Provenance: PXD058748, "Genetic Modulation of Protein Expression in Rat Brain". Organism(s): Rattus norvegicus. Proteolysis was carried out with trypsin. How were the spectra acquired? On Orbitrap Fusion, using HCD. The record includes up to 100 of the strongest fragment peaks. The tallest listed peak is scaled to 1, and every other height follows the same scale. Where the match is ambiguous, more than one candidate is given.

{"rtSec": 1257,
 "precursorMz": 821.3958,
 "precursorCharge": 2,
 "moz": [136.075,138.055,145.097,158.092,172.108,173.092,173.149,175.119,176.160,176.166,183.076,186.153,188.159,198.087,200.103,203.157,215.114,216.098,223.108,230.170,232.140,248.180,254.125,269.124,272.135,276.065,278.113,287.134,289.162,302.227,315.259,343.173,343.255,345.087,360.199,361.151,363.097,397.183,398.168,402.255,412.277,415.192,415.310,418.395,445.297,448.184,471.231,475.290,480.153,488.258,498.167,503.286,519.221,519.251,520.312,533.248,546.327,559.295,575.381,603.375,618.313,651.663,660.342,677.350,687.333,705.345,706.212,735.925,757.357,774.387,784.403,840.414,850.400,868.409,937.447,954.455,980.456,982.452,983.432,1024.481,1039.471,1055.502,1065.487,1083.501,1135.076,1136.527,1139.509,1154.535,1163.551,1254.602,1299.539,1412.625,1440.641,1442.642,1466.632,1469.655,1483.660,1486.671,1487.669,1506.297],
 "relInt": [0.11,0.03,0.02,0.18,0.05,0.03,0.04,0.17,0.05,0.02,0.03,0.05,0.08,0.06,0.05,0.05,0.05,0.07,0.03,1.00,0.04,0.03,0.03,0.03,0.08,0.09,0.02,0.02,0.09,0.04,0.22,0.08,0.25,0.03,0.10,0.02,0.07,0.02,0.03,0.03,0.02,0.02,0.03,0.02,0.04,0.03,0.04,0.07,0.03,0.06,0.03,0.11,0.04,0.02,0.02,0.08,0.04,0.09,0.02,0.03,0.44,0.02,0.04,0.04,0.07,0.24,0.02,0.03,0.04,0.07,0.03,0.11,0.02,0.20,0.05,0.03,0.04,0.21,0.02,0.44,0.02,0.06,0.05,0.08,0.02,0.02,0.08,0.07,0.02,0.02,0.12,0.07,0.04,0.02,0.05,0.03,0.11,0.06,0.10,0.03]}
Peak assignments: 175.119 (y1) | 232.140 (y2) | 289.162 (y3) | 360.199 (y4) | 488.258 (y5) | 559.295 (y6) | 660.342 (y7) | 774.387 (y8) | 937.447 (y9) | 1024.481 (y10) | 1139.509 (y11) | 1299.539 (y12) | 343.255 (b1) | 503.286 (b2) | 618.313 (b3) | 705.345 (b4) | 868.409 (b5) | 982.452 (b6) | 1083.501 (b7) | 1154.535 (b8) | 158.092 (y1-NH3) | 215.114 (y2-NH3) | 272.135 (y3-NH3) | 343.173 (y4-NH3) | 471.231 (y5-NH3) | 757.357 (y8-NH3) | 687.333 (b4-H2O) | 850.400 (b5-H2O) | 1065.487 (b7-H2O) | 1136.527 (b8-H2O) | 315.259 (a1) | 475.290 (a2) | 677.350 (a4) | 840.414 (a5) | 954.455 (a6) | 1055.502 (a7) | 145.097 (int. TA-CO) | 172.108 (int. AQ-CO) | 173.092 (int. TA) | 198.087 (int. NT-H2O) | 200.103 (int. AQ) | 216.098 (int. NT) | 269.124 (int. NTA-H2O) | 276.065 (int. C[Carbamidomethyl]D) | 278.113 (int. YN) | 287.134 (int. NTA) | 345.087 (int. C[Carbamidomethyl]DS-H2O) | 363.097 (int. C[Carbamidomethyl]DS) | 415.192 (int. NTAQ) | 136.075 (immonium Y) | 230.170 (cleaved tag)
Best hit: [TMT6plex]-LC[Carbamidomethyl]DSYNTAQAGGR
Conf.: 0.99
Modifications: a TMT 6/10/11-plex tag on the N-terminus and carbamidomethylation on C2 | Molecular formula: C64[13C]4H109N20[15N]O24S | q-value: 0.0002 | Source protein: RING finger and CHY zinc finger domain-containing protein 1 (Rchy1, A6KKB6) | Residues: 242-254 | Measured neutral mass: 1640.777 Da | Order taken from the database: none